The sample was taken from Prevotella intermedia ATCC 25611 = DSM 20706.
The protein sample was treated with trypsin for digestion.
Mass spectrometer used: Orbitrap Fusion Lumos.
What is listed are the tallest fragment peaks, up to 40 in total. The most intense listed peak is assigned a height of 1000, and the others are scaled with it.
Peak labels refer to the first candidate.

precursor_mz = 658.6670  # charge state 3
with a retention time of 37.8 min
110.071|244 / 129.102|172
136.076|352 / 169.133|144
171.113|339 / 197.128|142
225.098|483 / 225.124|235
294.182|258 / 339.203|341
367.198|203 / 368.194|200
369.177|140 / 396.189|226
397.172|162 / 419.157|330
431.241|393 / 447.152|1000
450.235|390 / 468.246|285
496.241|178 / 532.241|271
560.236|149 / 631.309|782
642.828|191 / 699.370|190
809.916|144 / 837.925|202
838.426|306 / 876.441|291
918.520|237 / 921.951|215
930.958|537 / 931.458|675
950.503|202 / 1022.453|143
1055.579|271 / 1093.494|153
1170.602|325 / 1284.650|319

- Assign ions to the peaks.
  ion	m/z
y2 +FK	294.182
y3 +H	431.241
y7	918.520
y8 +H	1055.579
y9 +N(deam)	1170.602
y10 +N	1284.650
y10^2	642.828
y11^2 +I	699.370
y14^2 +GGY	837.925
y16^2 +GE	930.958
b2 +IG	171.113
y1-H2O	129.102
y16-H2O^2	921.951
b5-H2O	396.189
immonium H	110.071
immonium Y	136.076
y14^2 isotope	838.426
y16^2 isotope	931.458

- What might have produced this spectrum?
  IGEGGYINN(deam)HFQLVHFK
Match probability: 90%
Could also be: IGEGGYIN(deam)NHFQLVHFK - 10%
Too few site-determining ions to place the modification firmly.